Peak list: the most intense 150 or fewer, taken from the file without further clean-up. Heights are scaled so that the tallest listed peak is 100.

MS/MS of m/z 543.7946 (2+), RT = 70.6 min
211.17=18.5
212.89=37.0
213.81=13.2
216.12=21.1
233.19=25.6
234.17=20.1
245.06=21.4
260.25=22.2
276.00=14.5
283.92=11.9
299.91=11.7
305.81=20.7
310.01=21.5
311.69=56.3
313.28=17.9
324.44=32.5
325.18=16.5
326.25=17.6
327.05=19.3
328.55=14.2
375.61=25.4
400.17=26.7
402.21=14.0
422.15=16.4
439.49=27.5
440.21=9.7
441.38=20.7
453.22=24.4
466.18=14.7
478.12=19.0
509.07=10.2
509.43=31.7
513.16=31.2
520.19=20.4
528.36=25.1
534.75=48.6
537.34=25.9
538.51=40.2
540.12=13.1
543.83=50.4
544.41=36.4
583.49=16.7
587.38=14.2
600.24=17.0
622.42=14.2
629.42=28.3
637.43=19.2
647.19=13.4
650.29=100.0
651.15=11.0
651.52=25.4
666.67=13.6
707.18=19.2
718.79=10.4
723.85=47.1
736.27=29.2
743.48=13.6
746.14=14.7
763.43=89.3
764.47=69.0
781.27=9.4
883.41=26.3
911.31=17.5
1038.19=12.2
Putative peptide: LPDNPIIFAS 0.95
Modifications: none; Formula: C51H79N11O15; Calculated monoisotopic mass: 1085.5757 Da; Explained intensity: 26%; Bond coverage: 6 of 9; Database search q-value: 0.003; Observed mass: 1085.575 Da; Termini: one end was not made by the enzyme; Order taken from the database: L1-P2, F8-S10
Peak assignments:
b6 650.29
b7 763.43
p-H2O++ 534.75
y3 324.44
y6-H2O 629.42
b5 537.34
b5-NH3 520.19
b2 211.17
b3 326.25
b4-H2O 422.15
b6 isotope 651.15
b4 440.21

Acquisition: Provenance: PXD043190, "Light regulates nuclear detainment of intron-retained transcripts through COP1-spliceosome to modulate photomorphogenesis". The material is from Arabidopsis thaliana. The sample: genotype: DCS5 overexpression (YFP tag); treatment: immunoprecipitation bait DCS5 (YFP tag). Digestion: trypsin. The peptide ions were fragmented by HCD; the mass spectrometer was Orbitrap Fusion. The fragment scans are low resolution (about ±0.5 m/z).